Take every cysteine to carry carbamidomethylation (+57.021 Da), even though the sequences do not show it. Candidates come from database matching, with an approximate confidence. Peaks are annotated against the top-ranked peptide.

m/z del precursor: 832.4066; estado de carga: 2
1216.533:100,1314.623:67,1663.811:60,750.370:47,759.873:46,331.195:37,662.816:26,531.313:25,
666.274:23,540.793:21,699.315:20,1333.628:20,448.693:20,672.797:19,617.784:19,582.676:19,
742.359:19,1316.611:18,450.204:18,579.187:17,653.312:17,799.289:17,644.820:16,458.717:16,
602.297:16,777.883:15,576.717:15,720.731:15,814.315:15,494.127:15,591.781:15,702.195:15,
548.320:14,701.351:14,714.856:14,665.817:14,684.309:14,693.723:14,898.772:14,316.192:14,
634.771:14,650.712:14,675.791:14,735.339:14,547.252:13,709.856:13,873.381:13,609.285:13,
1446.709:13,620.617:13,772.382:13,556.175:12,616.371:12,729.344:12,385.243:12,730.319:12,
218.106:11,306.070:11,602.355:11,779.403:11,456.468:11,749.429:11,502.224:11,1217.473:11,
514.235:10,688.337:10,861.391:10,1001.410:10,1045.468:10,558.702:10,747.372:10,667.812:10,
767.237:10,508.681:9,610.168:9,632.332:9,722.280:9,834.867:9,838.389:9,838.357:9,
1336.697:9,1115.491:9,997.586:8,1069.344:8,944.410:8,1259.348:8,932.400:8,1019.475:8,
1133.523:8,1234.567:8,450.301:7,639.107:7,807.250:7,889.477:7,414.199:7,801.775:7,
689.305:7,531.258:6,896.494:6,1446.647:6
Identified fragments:
- 331.20: y3
- 531.31: y5
- 602.36: y6
- 617.78: b13 2+
- 714.86: b15-H2O 2+
- 750.37: b16-H2O 2+
- 944.41: b10-NH3
- 1115.49: b12-H2O
- 1133.52: b12
- 1216.53: b13-H2O
- 1234.57: b13
- 1316.61: b14-NH3
- 1333.63: b14
- 1446.71: b15
- 1663.81: precursor
What it could be:
#1 TNDKAGDGTTTATVLAQ (0.30)
#2 anything else (0.70)
Neutral mass: 1662.799 Da

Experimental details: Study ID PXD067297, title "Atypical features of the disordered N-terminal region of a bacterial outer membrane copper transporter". The specimen is from Caulobacter vibrioides NA1000. The sample: strain: NA1000; medium: PYE. The protease here was trypsin. Which instrument? timsTOF Pro.